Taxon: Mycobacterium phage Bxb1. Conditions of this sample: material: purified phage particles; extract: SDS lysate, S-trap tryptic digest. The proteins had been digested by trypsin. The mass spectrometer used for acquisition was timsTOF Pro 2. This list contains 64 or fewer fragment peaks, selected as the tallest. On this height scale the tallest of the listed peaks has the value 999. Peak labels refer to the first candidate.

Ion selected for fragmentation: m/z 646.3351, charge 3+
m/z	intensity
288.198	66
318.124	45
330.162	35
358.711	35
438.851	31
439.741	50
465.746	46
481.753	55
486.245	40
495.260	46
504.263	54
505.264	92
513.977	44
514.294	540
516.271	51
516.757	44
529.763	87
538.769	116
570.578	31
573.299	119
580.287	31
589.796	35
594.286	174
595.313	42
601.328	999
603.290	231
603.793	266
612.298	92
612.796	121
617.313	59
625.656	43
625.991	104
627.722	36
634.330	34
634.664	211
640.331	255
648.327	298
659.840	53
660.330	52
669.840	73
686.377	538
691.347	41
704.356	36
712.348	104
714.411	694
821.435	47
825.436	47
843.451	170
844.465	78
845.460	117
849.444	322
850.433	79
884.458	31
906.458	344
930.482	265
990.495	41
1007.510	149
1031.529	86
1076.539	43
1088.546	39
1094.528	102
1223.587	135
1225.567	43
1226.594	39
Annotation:
288.198,y2
514.294,y4
601.328,y5
714.411,y6
843.451,y7
930.482,y8
465.746,y8²⁺
1031.529,y9
516.271,y9²⁺
1088.546,y10
573.299,b5
686.377,b6
849.444,b7
906.458,b8
1007.510,b9
504.263,b9²⁺
1094.528,b10
1223.587,b11
612.298,b11²⁺
712.348,b13²⁺
825.436,y7-H2O
617.313,y11-H2O²⁺
990.495,b9-NH3
495.260,b9-H2O²⁺
1076.539,b10-H2O
538.769,b10-H2O²⁺
603.290,b11-H2O²⁺
603.793,b11-NH3²⁺
659.840,b12-H2O²⁺
660.330,b12-NH3²⁺
640.331,precursor-H2O³⁺
330.162,internal-SEI
612.796,b11²⁺+i
Candidates:
* TRLSDLYGTSEISPELR, 0.99
PTMs: none
Molecular formula: C83H137N23O30
Theoretical neutral mass: 1935.9902 Da
Error: -3.5 ppm
Intensity explained: 75%
Bond coverage: 10 of 16
Protein: Portal protein (11, Q9B0B0)
Protein's organism: Mycobacterium phage
Neutral mass: 1935.983 Da
Order not fixed by the main ion series: T1-D5, P14-E15, L16-R17